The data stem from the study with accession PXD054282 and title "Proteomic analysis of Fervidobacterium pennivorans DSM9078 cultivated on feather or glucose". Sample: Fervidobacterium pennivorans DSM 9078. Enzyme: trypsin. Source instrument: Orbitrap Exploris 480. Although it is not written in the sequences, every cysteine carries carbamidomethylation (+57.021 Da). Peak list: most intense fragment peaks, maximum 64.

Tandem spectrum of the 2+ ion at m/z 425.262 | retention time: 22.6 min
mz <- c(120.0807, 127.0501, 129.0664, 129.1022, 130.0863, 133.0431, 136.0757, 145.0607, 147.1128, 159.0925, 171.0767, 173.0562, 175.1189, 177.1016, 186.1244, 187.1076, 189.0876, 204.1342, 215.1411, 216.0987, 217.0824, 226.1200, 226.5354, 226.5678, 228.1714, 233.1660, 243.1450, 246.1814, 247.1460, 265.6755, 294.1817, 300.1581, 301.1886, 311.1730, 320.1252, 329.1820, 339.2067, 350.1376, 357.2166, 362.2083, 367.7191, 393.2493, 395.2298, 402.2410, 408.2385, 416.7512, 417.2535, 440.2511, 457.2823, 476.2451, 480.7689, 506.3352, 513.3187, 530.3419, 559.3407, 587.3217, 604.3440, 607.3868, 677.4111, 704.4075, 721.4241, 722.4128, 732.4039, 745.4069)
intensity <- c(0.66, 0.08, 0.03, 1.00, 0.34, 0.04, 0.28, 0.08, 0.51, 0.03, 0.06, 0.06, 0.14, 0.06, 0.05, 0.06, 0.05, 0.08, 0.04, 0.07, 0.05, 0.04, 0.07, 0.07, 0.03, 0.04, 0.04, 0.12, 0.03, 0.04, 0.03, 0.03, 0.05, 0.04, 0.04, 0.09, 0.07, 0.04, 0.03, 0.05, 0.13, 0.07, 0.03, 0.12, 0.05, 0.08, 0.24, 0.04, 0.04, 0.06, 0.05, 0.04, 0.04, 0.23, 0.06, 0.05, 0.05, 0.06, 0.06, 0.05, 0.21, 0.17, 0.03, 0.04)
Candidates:
  KNTLFVK [99%]
Calculated mass: 848.5120 Da | Explained intensity: 52% | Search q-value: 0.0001 | Protein match: Rad50/SbcC-type AAA domain-containing protein (Ferpe_1043, H9UCA7) | Stretches of unproven order: none
Fragment matches: 120.0807 imm(F) | 129.1022 y1-H2O | 130.0863 y1-NH3 | 147.1128 y1 | 226.1200 b2-NH3 | 228.1714 y2-H2O | 243.1450 b2 | 246.1814 y2 | 311.1730 int NTL-H2O | 329.1820 int NTL | 362.2083 int TLF | 393.2493 y3 | 416.7512 parent-NH3(2+) | 440.2511 b4-NH3 | 506.3352 y4 | 587.3217 b5-NH3 | 604.3440 b5 | 607.3868 y5 | 721.4241 y6
Probably mixed in: DGFLNRK [z=2] - 173.0562 b2 | 320.1252 b3 | 417.2535 y3 | 530.3419 y4 | 677.4111 y5